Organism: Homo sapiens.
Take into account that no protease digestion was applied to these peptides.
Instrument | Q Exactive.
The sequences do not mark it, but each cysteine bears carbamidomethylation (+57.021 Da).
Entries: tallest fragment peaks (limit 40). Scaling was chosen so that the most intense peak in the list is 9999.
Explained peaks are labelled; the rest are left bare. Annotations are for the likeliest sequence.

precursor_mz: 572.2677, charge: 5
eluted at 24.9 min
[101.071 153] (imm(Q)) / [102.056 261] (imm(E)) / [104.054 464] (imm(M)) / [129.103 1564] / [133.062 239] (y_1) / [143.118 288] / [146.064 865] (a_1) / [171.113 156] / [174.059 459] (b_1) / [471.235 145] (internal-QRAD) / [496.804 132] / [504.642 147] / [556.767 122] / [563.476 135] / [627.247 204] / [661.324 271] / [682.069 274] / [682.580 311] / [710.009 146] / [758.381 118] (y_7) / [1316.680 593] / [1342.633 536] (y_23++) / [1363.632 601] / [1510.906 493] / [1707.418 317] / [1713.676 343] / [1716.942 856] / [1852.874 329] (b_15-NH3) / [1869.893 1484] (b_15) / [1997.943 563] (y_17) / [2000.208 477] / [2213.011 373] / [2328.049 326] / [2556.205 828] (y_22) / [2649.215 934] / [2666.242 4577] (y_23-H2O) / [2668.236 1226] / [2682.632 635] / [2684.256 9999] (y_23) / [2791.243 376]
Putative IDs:
1. [Acetyl]-MQRADSEQPSKRPRCDDSPRTPSN [90%]
Theoretical neutral mass: 2856.2991 Da; Bonds covered: 6 of 23; From protein: Deoxynucleoside triphosphate triphosphohydrolase SAMHD1 (SAMHD1, Q9Y3Z3); Residues: 1-24